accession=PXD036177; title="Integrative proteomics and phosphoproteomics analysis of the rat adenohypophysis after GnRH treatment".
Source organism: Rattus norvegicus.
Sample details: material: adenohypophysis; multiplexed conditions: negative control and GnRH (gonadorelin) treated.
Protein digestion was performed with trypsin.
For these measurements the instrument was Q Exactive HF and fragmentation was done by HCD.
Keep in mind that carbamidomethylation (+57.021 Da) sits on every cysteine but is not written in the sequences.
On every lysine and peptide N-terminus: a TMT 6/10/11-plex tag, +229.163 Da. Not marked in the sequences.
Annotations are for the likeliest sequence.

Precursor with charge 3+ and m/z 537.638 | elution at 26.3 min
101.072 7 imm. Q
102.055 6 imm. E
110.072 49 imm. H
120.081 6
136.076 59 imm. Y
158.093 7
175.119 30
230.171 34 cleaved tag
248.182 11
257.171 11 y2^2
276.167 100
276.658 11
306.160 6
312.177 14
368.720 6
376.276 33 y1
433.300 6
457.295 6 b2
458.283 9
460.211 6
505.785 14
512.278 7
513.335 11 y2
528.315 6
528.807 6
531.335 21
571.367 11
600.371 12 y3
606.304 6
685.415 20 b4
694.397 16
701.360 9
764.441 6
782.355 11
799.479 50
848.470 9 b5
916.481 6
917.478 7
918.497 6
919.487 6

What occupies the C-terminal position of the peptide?
That is lysine (K).

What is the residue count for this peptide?
Peptide length = 9 residues.

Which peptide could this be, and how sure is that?
1. QVVEYYSHK (prob. 0.99)